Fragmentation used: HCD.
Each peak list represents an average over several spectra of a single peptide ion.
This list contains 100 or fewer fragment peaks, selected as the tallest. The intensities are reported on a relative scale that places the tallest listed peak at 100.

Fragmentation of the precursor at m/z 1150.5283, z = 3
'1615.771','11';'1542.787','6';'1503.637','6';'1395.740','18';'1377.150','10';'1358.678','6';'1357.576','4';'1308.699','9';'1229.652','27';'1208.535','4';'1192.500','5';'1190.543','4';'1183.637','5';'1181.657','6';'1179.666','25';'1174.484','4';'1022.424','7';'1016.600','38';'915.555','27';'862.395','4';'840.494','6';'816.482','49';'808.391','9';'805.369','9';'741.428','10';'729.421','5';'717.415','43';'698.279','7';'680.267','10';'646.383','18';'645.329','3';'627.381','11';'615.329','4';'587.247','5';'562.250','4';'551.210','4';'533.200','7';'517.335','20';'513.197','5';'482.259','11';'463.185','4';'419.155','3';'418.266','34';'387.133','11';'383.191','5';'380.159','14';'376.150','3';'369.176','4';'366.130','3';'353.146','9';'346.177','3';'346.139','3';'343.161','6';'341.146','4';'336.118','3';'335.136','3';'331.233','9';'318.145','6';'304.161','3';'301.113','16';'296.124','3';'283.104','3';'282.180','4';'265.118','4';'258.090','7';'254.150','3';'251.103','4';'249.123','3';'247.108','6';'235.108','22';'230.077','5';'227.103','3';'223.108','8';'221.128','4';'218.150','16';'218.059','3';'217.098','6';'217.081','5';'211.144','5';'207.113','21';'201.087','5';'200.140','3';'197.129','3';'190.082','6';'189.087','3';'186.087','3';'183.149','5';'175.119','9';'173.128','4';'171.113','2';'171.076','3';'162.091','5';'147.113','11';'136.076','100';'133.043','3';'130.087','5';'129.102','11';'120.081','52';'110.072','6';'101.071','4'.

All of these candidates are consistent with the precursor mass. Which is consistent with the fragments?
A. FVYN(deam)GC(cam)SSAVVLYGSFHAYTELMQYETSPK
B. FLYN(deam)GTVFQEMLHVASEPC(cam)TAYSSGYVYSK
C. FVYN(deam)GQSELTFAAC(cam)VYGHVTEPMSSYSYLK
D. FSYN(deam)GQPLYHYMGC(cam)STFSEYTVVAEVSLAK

D, i.e. FSYN(deam)GQPLYHYMGC(cam)STFSEYTVVAEVSLAK.

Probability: 99%
Fragment matches:
101.071 immonium Q
110.072 immonium H
120.081 immonium F
129.102 y1-H2O
130.087 y1-NH3
133.043 immonium C(cam)
136.076 immonium Y
147.113 y1
171.076 int ST-H2O
171.113 int VA
183.149 int PL-CO
186.087 int GQ
189.087 int ST
200.140 y2-H2O
201.087 int AE
207.113 a2
211.144 int PL
217.081 int SE
217.098 b2-H2O
218.059 int GC(cam)
218.150 y2
221.128 int TF-CO
223.108 int SY-CO
235.108 b2
247.108 int YT-H2O
249.123 int TF
251.103 int SY
265.118 int YT
301.113 int N(deam)GQ
331.233 y3
336.118 int YN(deam)G
366.130 int SYN(deam)
380.159 b3-H2O
418.266 y4
513.197 b4
517.335 y5
646.383 y6
680.267 b6-H2O
698.279 b6
717.415 y7
805.369 int PLYHYM
816.482 y8
915.555 y9
1016.600 y10
1179.666 y11
1208.535 b10
1308.699 y12
1395.740 y13